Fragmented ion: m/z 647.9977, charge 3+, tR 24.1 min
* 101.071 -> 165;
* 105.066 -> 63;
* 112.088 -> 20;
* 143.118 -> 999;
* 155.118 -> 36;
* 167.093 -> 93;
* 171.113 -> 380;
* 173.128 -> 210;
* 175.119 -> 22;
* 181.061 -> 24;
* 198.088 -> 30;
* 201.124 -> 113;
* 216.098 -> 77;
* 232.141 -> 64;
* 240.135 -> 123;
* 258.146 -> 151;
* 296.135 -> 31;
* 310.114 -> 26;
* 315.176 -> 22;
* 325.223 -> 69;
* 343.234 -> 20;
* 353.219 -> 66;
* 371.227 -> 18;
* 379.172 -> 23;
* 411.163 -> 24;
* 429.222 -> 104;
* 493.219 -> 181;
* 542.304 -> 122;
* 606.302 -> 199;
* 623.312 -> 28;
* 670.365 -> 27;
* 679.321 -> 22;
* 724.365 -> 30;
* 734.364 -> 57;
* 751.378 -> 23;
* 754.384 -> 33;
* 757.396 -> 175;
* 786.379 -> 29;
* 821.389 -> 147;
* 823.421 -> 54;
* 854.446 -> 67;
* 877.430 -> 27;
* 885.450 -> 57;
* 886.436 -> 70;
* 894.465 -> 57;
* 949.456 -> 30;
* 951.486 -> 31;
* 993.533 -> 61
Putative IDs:
#1 GLSILTH(+57.02)DVQSQLNM(+15.99)GR (medium, 70%)
Fragment matches:
* 101.071 -> 165 (imm Q);
* 105.066 -> 63 (n/a);
* 112.088 -> 20 (imm R-NH3);
* 143.118 -> 999 (a(2));
* 155.118 -> 36 (n/a);
* 167.093 -> 93 (n/a);
* 171.113 -> 380 (b(2));
* 173.128 -> 210 (int LS-CO);
* 175.119 -> 22 (y(1));
* 181.061 -> 24 (n/a);
* 198.088 -> 30 (int QS-H2O);
* 201.124 -> 113 (int LS);
* 216.098 -> 77 (int QS);
* 232.141 -> 64 (y(2));
* 240.135 -> 123 (b(3)-H2O);
* 258.146 -> 151 (b(3));
* 296.135 -> 31 (int TH(+57.02));
* 310.114 -> 26 (int H(+57.02)D);
* 315.176 -> 22 (y(3)-CH4SO);
* 325.223 -> 69 (n/a);
* 343.234 -> 20 (a(4));
* 353.219 -> 66 (b(4)-H2O);
* 371.227 -> 18 (b(4));
* 379.172 -> 23 (y(3));
* 411.163 -> 24 (int TH(+57.02)D);
* 429.222 -> 104 (y(4)-CH4SO);
* 493.219 -> 181 (y(4));
* 542.304 -> 122 (y(5)-CH4SO);
* 606.302 -> 199 (y(5));
* 623.312 -> 28 (n/a);
* 670.365 -> 27 (y(6)-CH4SO);
* 679.321 -> 22 (y(11)^2);
* 724.365 -> 30 (n/a);
* 734.364 -> 57 (y(6));
* 751.378 -> 23 (n/a);
* 754.384 -> 33 (y(13)-CH4SO^2);
* 757.396 -> 175 (y(7)-CH4SO);
* 786.379 -> 29 (y(13)^2);
* 821.389 -> 147 (y(7));
* 823.421 -> 54 (n/a);
* 854.446 -> 67 (y(15)-CH4SO^2);
* 877.430 -> 27 (y(15)-H2O^2);
* 885.450 -> 57 (y(8)-CH4SO);
* 886.436 -> 70 (y(15)^2);
* 894.465 -> 57 (b(8));
* 949.456 -> 30 (y(8));
* 951.486 -> 31 (n/a);
* 993.533 -> 61 (b(9))

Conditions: Sample organism: Homo sapiens. Sample conditions: strain: HEK293T; material: cell lysate; genotype: transient expression of GFP-TLNRD1; treatment: GFP-TLNRD1 bait; medium: DMEM with 10% fetal bovine serum; extract: GFP-Trap pulldown. Digestion was done with trypsin. The spectra come from Orbitrap Fusion Lumos, and fragmentation was by HCD.